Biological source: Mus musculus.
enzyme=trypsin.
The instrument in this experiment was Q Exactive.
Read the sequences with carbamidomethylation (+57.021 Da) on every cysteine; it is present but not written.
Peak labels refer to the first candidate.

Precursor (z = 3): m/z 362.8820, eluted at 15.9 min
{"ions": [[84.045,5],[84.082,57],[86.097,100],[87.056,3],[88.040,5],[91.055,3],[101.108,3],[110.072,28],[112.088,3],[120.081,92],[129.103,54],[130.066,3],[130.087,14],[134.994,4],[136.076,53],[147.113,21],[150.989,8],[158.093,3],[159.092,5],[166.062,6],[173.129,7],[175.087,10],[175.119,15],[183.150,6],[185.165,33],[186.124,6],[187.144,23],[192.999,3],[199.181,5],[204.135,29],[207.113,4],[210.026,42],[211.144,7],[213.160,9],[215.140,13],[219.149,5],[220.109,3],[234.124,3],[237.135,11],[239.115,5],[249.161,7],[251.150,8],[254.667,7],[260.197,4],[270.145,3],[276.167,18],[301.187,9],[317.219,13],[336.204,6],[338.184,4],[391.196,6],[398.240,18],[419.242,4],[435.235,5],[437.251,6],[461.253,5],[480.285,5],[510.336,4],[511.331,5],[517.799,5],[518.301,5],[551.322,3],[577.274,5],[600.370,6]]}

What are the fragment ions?
84.082,K-17 immonium
86.097,L/I immonium
101.108,K immonium
110.072,H immonium
129.103,y1-18
130.087,y1-17
136.076,Y immonium
147.113,y1
186.124,y2-18
204.135,y2
251.150,y7^3+
276.167,y5^2+
317.219,y3
336.204,b3
338.184,internal-VHT
419.242,b4-18
437.251,b4
480.285,y4
551.322,y5

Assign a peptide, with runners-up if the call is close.
VVHTVAYLGK
Match probability: 0.99